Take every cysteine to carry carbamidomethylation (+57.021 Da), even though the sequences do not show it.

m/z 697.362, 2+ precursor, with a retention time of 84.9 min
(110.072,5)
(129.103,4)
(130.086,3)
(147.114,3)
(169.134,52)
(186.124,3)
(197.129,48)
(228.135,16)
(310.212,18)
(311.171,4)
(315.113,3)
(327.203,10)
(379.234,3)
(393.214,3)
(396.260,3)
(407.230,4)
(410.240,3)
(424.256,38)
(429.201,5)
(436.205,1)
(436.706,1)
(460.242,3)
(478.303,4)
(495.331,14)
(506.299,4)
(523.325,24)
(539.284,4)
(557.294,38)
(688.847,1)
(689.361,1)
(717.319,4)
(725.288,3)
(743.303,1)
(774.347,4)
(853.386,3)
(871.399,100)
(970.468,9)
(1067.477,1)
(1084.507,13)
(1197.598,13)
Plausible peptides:
* PVINVPGCPPSEK (prob. 99%)
Monoisotopic mass: 1392.7071 Da
Intensity explained: 93%
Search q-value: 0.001
Precursor neutral mass: 1392.709 Da
Residues whose order the peaks leave open: P1-V2, P10-E12
Fragment assignments: 129.103 y1-H2O | 130.086 y1-NH3 | 147.114 y1 | 169.134 a2 | 197.129 b2 | 228.135 int(IN) | 310.212 b3 | 311.171 int(NVP) | 315.113 int(PGC) | 327.203 int(VIN) | 396.260 a4 | 407.230 b4-NH3 | 424.256 b4 | 436.205 y8++ | 436.706 y8++ M+1 | 460.242 y4 | 495.331 a5 | 506.299 b5-NH3 | 523.325 b5 | 539.284 y5-H2O | 557.294 y5 | 688.847 precursor-NH3++ | 717.319 y6 | 774.347 y7 | 853.386 y8-H2O | 871.399 y8 | 970.468 y9 | 1067.477 y10-NH3 | 1084.507 y10 | 1197.598 y11

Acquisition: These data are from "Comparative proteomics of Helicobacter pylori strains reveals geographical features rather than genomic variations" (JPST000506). Conditions of this sample: organism: Helicobacter pylori. Enzyme: trypsin.